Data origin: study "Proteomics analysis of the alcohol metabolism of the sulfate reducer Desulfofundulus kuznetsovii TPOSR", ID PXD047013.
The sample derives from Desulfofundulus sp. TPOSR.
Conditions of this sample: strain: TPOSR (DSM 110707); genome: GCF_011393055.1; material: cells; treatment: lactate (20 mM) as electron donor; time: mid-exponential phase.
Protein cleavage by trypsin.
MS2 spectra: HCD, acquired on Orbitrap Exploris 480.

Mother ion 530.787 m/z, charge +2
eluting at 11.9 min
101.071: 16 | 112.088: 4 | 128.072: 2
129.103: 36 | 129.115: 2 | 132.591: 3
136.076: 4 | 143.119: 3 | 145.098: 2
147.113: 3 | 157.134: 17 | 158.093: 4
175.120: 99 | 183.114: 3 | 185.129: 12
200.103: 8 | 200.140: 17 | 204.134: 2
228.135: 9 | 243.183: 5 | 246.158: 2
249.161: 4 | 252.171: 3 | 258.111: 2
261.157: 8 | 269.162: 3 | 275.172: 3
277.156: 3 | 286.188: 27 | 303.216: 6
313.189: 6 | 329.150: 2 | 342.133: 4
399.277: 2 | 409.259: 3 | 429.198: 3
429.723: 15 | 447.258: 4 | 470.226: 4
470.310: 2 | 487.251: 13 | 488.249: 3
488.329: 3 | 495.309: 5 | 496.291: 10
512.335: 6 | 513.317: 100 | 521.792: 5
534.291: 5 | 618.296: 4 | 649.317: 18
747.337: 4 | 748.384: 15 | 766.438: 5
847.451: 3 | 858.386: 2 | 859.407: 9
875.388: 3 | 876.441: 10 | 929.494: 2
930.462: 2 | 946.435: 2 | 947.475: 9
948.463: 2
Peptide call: LAQVDSSVGGK (prob. 0.99)
PTMs: none | Theoretical neutral mass: 1059.5560 Da | Cleavages seen: 9 of 10 | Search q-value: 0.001 | Observed mass: 1059.559 Da | Order not fixed by the main ion series: S7-V8
Assigned peaks: {"101.07": "Q immonium", "129.10": "y1-H2O+", "147.11": "y1+", "157.13": "a2+", "185.13": "b2+", "204.13": "y2+", "261.16": "y3+", "313.19": "b3+", "429.72": "y9-H2O++", "447.26": "y5+", "534.29": "y6+", "649.32": "y7+", "748.38": "y8+", "876.44": "y9+", "930.46": "y10-NH3+", "947.48": "y10+"}